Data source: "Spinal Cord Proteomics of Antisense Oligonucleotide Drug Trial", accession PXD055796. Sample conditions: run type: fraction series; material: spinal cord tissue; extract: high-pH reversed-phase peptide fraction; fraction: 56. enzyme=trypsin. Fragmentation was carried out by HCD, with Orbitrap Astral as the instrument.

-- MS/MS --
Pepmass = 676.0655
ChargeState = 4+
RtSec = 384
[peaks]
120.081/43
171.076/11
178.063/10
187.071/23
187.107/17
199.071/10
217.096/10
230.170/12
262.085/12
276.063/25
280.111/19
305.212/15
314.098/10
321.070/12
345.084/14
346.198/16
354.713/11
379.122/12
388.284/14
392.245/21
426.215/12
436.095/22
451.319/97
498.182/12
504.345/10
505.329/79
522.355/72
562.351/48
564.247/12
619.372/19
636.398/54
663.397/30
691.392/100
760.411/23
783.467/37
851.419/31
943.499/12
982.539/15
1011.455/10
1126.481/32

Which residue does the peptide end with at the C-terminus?
Lysine, written K.

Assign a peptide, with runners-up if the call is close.
(tmtpro)-SLGEC(cam)C(cam)DVEDSTTC(cam)FNAK(tmtpro) 99%

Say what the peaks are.
- immonium F, 120.081
- int. GE, 187.071
- int. TC(cam), 262.085
- int. C(cam)D, 276.063
- whole tag, 305.212
- int. C(cam)C(cam), 321.070
- b_1, 392.245
- int. C(cam)C(cam)D, 436.095
- y_1, 451.319
- y_2-H2O, 504.345
- b_2, 505.329
- y_2, 522.355
- b_3, 562.351
- y_3-NH3, 619.372
- y_3, 636.398
- a_4, 663.397
- b_4, 691.392
- y_4, 783.467
- b_5, 851.419
- y_5, 943.499
- b_6, 1011.455
- b_7, 1126.481

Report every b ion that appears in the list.
b1, b2, b3, b4, b5, b6 and b7.

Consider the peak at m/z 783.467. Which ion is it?
m/z 783.467 is y_4: the last 4 residues (FNAK), charge 1+.

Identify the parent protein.
Vitamin D-binding protein (GC, P02774), residues 371 to 388.